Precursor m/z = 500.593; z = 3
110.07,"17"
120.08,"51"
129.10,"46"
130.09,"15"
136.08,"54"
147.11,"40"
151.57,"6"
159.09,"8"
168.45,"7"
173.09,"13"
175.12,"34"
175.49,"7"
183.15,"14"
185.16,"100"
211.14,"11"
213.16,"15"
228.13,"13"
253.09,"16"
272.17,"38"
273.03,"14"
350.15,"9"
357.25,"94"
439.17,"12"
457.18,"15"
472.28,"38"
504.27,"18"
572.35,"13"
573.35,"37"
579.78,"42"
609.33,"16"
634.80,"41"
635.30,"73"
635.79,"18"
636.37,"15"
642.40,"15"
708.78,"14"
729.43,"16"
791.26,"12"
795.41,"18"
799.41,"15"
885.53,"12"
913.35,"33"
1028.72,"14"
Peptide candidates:
  LVQAEYWHDPIK selected as M+1	very likely
PTMs: none; Chemical formula: C71H103N17O19; Intensity explained: 59%; Protein match: Palmitoyl-protein thioesterase 1 (PPT1, P50897); Location: 180-191; Observed mass: 1498.757 Da (M+1 peak); Order not shown by the fragments: L1-V2, A4-Y6, H8-D9, P10-I11
Assignments:
imm H: 110.07
y1-H2O: 129.10
y1-NH3: 130.09
imm Y: 136.08
y1: 147.11
imm W: 159.09
internal-PI-CO: 183.15
a2: 185.16
internal-PI: 211.14
b2: 213.16
internal-VQ: 228.13
internal-HD: 253.09
internal-YW: 350.15
y3: 357.25
internal-WHD: 439.17
y9++: 579.78
y5: 609.33
y10-H2O++: 634.80
y10-NH3++: 635.30
y6: 795.41

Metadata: The analysed material came from Homo sapiens. Protease: trypsin. Which fragmentation method? HCD.